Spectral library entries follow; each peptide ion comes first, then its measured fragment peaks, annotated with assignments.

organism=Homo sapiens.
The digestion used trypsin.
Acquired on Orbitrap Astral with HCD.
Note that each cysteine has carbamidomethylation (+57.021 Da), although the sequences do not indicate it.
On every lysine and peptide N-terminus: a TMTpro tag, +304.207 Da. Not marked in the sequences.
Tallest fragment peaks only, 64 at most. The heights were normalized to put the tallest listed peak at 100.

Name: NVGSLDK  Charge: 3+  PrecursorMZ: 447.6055
110.071 6
136.075 6
173.129 13
175.119 4
212.138 5
229.117 4 internal-LD
230.171 5
232.177 3
233.181 7
237.155 8
244.128 4 internal-VGS
245.668 4
259.666 3
288.177 3
294.661 4
305.213 18 intact tag
308.206 3
322.686 5
323.223 4
330.124 3
335.196 4
350.733 3
356.227 4
358.204 3
362.234 3
365.232 16
374.235 3
388.285 10
391.261 6 a1
404.286 5
411.859 3
418.295 4
419.256 60 b1
420.250 6
428.569 4
431.277 4
433.275 7
442.267 3
451.319 54 y1
490.329 6 a2
517.329 3
518.328 19 b2
534.096 8
544.432 8
548.298 3
548.338 3 y2-H2O
566.345 100 y2
575.346 39 b3
576.244 4
579.356 6
580.382 3
587.582 4
599.087 3
602.331 4
605.364 4
634.380 7 a4
644.367 28 b4-H2O
662.381 40 b4
674.391 3
679.430 7 y3
692.396 3
722.371 3
732.888 7
734.065 4
Probability: 99%

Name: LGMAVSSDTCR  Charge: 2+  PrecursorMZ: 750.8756
110.071 45
119.080 10
120.080 12
175.118 27 y1
206.055 10
230.169 13
264.132 10
272.172 9
304.178 11
335.148 10 y2
418.298 9 b1
436.197 100 y3
528.246 15
550.278 9
551.226 12 y4
574.308 11
587.311 10
592.363 10
594.870 17
600.250 10
605.373 16
614.240 9
627.822 10
630.348 12
632.339 32
660.414 9
711.864 12
725.283 10 y6
741.867 12 precursor-H2O 2+
742.398 12
742.917 9
801.452 11
806.422 11
809.888 10
843.375 10
860.535 14
870.976 10
872.502 9
895.399 9 y8
923.528 38
979.522 9
1026.434 12 y9
1039.547 11
1048.504 9
1067.261 14
1067.598 24
1083.454 15 y10
1271.573 10
1278.574 10
1320.604 12
1325.604 9
1328.630 12
1329.608 9
1338.614 40
1342.979 11
1343.623 15
1343.730 13
1344.620 16
1345.623 57
1345.702 17
1371.740 14
1383.624 9
1577.595 77
1580.849 9
Probability: 99%

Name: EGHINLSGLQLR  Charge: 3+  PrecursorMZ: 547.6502
110.071 81 immonium H
158.092 6 y1-NH3
175.118 23 y1
183.111 6
223.638 14
228.134 7 internal-IN
253.097 7
300.674 100
314.671 41 b3 2+
323.225 12
325.687 6
329.196 8
340.672 6
347.202 15
368.222 7
371.211 11 b4 2+
425.538 6
426.774 8
428.234 53 b5 2+
428.727 6
434.259 26 b1
451.319 38
456.259 10
461.296 8
472.761 7
476.211 8
477.240 6
491.276 64 b2
515.797 28
519.285 14 b7-H2O 2+
541.247 7
541.974 11 precursor-NH3 3+
583.286 6
584.810 15
586.365 17 y5
586.825 7
592.298 7
600.340 9 a3
600.975 12
606.805 12
613.338 6 b9 2+
628.336 70 b3
673.399 47 y6
698.331 22
709.379 9
714.371 8
721.906 6
726.405 6
734.436 7
743.713 8
748.100 14
749.042 9
786.483 23 y7
788.876 10
808.896 6
848.477 14
868.959 18
900.525 36 y8
970.429 6
1000.983 6
1013.603 13 y9
1024.579 13
1035.162 17
1156.183 6
Probability: 99%

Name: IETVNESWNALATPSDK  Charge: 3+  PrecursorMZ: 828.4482
110.071 25
157.097 11
159.091 100 immonium W
215.103 26
244.091 13
246.124 14
269.158 11
272.124 31
273.135 13
274.116 14
323.224 11
372.166 17 internal-WNA
375.717 16 y4 2+
388.289 12
418.300 13 b1
451.321 78 y1
452.743 15
495.774 16
500.279 12
515.355 16
535.330 14
547.337 11 b2
555.294 11
564.404 28
578.828 20
579.321 19
623.321 19
623.838 17
628.433 48
634.838 23
648.390 22 b3
653.380 26 y3
680.359 15
701.469 36
709.860 13
715.863 11
724.865 76
727.515 20
747.459 23 b4
750.434 74 y4
785.436 13
793.101 11
813.446 17
814.098 11
817.180 11
842.737 19
846.424 11
851.475 28 y5
853.176 20
853.481 11
861.508 21 b5
867.421 13
990.542 29 b6
1035.601 13 y7
1059.565 23 b7-H2O
1077.577 28 b7
1140.535 13
1144.081 14
1159.968 12
1164.686 11
1222.667 11
1245.708 19
1479.350 14
1630.099 14
Probability: 99%